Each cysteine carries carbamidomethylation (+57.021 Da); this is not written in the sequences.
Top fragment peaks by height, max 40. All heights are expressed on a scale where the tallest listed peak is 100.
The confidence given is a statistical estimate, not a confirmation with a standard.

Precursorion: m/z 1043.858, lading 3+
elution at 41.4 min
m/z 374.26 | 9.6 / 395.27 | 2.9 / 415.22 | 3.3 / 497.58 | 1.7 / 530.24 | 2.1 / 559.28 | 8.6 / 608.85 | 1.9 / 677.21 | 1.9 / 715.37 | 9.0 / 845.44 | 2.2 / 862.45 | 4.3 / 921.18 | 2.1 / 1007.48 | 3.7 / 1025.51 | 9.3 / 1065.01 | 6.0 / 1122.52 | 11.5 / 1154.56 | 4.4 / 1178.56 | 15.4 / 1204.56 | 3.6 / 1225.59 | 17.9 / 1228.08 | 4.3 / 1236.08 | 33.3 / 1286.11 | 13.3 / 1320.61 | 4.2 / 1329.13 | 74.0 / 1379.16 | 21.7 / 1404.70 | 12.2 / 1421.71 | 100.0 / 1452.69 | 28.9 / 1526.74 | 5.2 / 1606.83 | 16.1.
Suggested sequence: LIFVSVDLDNEDYGKPVAEYFGVSGNGPK (probable)
Bond coverage: 13 of 28
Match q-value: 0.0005
Neutral mass: 3128.552 Da
Residues whose order the peaks leave open: L1-V4, S5-V6, L8-N10, E11-Y13, G14-K15, P16-V17, G22-V23, S24-G25, N26-K29
Fragment assignments: y4 (415.22), y6 (559.28), y8 (715.37), y9 (862.45), y19(2+) (1007.48), y10 (1025.51), y11 (1154.56), y22(2+) (1178.56), y12 (1225.59), b22-NH3(2+) (1228.08), y23(2+) (1236.08), y25-NH3(2+) (1320.61), y25(2+) (1329.13), y14-NH3 (1404.70), y14 (1421.71), y16 (1606.83)

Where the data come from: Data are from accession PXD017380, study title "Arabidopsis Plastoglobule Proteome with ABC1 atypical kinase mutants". Organism(s): Arabidopsis thaliana. Recorded for this sample: strain: Col-0; time: 2.5 weeks growth; medium: soil, 16 hour photoperiod. Digested with trypsin. Which instrument? Q Exactive.